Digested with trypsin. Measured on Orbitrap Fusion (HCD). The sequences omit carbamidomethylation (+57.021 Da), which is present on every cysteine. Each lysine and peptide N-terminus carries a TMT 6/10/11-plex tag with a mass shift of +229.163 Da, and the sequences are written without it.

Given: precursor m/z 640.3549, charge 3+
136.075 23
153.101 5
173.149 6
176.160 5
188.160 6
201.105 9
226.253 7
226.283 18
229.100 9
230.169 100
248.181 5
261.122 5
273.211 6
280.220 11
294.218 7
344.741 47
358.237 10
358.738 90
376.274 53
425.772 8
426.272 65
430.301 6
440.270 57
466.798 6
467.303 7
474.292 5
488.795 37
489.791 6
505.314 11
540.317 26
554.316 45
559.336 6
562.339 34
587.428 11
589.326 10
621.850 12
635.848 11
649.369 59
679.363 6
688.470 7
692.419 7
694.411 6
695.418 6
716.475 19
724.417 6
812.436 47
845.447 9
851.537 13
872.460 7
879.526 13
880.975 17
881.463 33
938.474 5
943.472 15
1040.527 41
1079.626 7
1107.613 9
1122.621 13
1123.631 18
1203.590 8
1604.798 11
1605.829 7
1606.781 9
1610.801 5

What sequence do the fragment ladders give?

Given a precursor m/z of 640.3549 and a charge of 3+, the neutral mass equals 1918.043 Da.

y series, C-terminal residue first, counted from water plus a proton (19.018):
y1 376.274: +357.256 = K(+229.16)
y2 505.314: +129.040 = E
y3 562.339: +57.025 = G
y4 649.369: +87.030 = S
y5 812.436: +163.067 = Y
y6 943.472: +131.036 = M
y7 1040.527: +97.055 = P
y8 1203.590: +163.063 = Y
MH+ - last y ion: 715.46 = a gap that may be E + K(+229.16), after taking off the terminal +229.16 (this step gives no order)

Start at 1.007 (a proton) and follow the b series from the N-terminus:
b1 587.428: +586.421 = K(+229.16) with the terminal +229.16
b2 716.475: +129.047 = E
b3 879.526: +163.051 = Y
b5 1107.613: +228.087 = a gap that may be M + P, or N + N (this step gives no order)

The matched peptide is KEYPMYSGEK, calculated mass 1918.048 Da.

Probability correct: 0.99
Fragment matches:
imm Y	136.08
PM-CO internal	201.11
PM internal	229.10
cleaved tag	230.17
YP internal	261.12
b1 2+	294.22
b2 2+	358.74
y1	376.27
b3 2+	440.27
b4 2+	488.80
y2	505.31
b5 2+	554.32
y3	562.34
b1	587.43
b6 2+	635.85
y4	649.37
b7 2+	679.36
a2	688.47
b2	716.48
y5	812.44
a3	851.54
b3	879.53
y6	943.47
y7	1040.53
a5	1079.63
b5	1107.61
y8	1203.59